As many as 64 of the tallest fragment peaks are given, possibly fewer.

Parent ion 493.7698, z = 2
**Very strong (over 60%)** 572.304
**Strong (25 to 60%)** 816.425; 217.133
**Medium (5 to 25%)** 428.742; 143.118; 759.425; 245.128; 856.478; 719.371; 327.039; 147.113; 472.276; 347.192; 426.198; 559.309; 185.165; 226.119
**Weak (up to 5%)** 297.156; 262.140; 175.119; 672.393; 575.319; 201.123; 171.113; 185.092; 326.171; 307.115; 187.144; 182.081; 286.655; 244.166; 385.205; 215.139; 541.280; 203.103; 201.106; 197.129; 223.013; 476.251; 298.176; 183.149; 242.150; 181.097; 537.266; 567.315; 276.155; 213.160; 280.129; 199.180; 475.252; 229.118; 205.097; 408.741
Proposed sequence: GLPFPQAEK (prob. 99%)
Chemical formula: C46H71N11O13 | Calculated monoisotopic mass: 985.5233 Da | Mass error: +1.8 ppm | Intensity explained: 66% | Cleavages seen: 7 of 8 | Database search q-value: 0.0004 | Taxon: Mus musculus | Residues the ladder does not order: G1-L2
Peak annotations: 147.113 y1 +K; 276.155 y2 +E; 347.192 y3 +A; 475.252 y4 +Q; 572.304 y5 +P; 286.655 y5 2+; 719.371 y6 +F; 816.425 y7 +P; 171.113 b2 +GL; 143.118 a2; 217.133 internal PF-CO; 226.119 internal PQ; 245.128 internal PF; 297.156 internal PQA; 426.198 internal PQAE; 541.280 internal PFPQA

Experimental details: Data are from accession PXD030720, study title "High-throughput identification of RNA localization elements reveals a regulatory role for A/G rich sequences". The sample was sourced from Mus musculus. The sample: material: RNA pull-down eluate from differentiated neuronal cell lysate; extract: desthiobiotinylated RNA affinity purification. Digestion: trypsin. The instrument used was Q Exactive HF. Processing: isotope clusters collapsed and converted to charge 1; other peaks left as measured.